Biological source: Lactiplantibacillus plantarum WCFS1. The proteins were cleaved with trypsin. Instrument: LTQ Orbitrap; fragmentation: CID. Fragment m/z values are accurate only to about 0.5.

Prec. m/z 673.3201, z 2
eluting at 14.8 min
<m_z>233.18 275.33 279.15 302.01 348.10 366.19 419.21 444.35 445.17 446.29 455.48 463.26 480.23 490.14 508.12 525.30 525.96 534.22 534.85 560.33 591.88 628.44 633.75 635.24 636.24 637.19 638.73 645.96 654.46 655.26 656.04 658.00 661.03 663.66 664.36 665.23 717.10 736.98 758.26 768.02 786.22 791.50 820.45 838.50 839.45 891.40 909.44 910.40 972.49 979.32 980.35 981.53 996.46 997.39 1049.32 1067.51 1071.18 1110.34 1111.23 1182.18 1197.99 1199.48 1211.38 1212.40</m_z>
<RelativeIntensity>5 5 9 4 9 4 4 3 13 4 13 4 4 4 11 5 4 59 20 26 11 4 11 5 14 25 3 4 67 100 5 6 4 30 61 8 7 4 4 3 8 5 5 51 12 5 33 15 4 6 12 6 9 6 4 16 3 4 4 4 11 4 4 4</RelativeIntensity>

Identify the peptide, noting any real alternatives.
YDSAAYDDAVKK
Confidence: very high

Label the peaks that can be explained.
275.33 y2
279.15 b2
348.10 b3-H2O
366.19 b3
419.21 b4-H2O
445.17 y4
446.29 y4 isotope
455.48 y8++
480.23 a5
490.14 b5-H2O
508.12 b5
534.22 y10++
560.33 y5
591.88 y11++
664.36 p-H2O++
758.26 a7
786.22 b7
820.45 y7-H2O
838.50 y7
839.45 y7 isotope
891.40 y8-H2O
909.44 y8
910.40 y8 isotope
972.49 b9
980.35 y9
981.53 y9 isotope
1067.51 y10
1199.48 b11

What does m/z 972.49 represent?
You are looking at b9 at m/z 972.49, which corresponds to the first 9 residues (YDSAAYDDA), charge 1+.

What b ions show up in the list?
b2, b3, b5, b7, b9 and b11.